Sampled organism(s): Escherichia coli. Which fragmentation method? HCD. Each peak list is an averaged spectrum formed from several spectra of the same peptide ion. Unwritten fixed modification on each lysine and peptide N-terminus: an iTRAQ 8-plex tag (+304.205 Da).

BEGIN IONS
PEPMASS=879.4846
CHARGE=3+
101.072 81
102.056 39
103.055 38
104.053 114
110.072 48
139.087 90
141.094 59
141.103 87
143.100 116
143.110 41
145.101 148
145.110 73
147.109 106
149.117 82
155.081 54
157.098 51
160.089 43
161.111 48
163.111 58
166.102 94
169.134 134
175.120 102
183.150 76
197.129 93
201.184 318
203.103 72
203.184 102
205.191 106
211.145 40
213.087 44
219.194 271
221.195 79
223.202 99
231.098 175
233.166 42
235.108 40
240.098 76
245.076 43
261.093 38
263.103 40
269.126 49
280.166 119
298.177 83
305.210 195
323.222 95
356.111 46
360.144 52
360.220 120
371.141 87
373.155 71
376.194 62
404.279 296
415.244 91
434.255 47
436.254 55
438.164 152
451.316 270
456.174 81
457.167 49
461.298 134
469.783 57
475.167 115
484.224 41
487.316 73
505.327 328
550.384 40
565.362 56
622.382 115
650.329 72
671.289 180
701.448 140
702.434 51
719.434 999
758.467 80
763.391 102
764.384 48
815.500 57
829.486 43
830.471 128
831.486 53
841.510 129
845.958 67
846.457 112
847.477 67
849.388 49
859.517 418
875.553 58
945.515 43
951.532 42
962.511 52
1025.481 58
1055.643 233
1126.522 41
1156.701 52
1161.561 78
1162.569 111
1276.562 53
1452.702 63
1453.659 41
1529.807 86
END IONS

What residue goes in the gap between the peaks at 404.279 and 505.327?
For a gap of 101.048, the match is threonine (T), with residue mass 101.048.

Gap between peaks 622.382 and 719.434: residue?
The gap equals 97.052 and corresponds to proline (P), which has a residue mass of 97.053.

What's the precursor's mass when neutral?
Using (m/z − 1.00728) × 3, the mass is 2635.432 Da.

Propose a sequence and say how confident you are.
VTPVGTPVTEEDFLQPGNK 99%

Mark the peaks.
ion	m/z
immonium Q	101.072
immonium E	102.056
int PGN	269.126
int TPV-H2O	280.166
int TPV	298.177
intact tag	305.210
int TEE	360.144
y4^2+	360.220
b1	404.279
y1	451.316
int TEED	475.167
b2-H2O	487.316
b2	505.327
y2	565.362
y3	622.382
int PVTEED	671.289
b4	701.448
y4	719.434
b5	758.467
y5-NH3	830.471
y5-NH3 iso1	831.486
b6-H2O	841.510
b6	859.517
b8	1055.643
b9	1156.701
b12	1529.807

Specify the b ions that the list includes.
b1, b2, b4, b5, b6, b8, b9 and b12.

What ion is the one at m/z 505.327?
m/z 505.327, ion b2, the first 2 residues (VT), charge 1+.